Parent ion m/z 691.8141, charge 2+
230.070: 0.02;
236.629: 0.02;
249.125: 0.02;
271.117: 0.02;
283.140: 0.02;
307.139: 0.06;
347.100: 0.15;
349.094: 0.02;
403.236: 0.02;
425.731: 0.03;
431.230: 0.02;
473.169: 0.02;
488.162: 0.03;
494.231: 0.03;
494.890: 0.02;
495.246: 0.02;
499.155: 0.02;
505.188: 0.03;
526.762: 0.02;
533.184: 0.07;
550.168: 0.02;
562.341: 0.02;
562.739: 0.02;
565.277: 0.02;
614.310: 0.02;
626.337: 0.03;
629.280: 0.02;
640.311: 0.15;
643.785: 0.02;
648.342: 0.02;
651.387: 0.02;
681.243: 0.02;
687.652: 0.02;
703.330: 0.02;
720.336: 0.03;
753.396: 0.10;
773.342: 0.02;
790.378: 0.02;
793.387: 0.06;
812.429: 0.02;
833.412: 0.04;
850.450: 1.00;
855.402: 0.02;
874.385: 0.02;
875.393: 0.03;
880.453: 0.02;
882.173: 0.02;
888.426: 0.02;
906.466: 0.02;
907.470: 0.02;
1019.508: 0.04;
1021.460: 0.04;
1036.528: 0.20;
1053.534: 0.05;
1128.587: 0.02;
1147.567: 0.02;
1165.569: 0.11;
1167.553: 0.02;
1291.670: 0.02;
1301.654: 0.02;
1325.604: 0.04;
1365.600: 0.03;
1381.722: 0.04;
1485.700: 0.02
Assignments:
y(2)+ 307.139
y(5)+ 640.311
y(6)+ 753.396
y(7)+ 850.450
y(7)++ 425.731
y(8)+ 1036.528
y(9)+ 1165.569
y(10)+ 1325.604
b(3)+ 347.100
b(4)+ 533.184
y(4)-H2O+ 565.277
y(7)-NH3+ 833.412
y(8)-NH3+ 1019.508
y(9)-H2O+ 1147.567
a(4)+ 505.188
int(PLGY) 431.230
Best candidate: GC(cam)EWPLGYIC(cam)K
P(correct): 99%
Also possible: none found
Mods: carbamidomethylation on C2 and carbamidomethylation on C10
Chemical formula: C62H91N15O17S2
Theoretical neutral mass: 1381.6159 Da
Mass error: -1.6 ppm
Bond coverage: 7 of 10
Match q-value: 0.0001
Organism: Homo sapiens
Precursor neutral mass: 1381.614 Da
Residues the ladder does not order: G7-I9, C10-K11

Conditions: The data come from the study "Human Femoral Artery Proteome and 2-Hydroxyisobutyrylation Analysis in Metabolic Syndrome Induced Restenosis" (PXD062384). The sample was sourced from Homo sapiens. Protease for the digest: trypsin. These spectra were measured on timsTOF Pro. Fragment m/z values are singly charged equivalents where a charge could be assigned, and as recorded otherwise.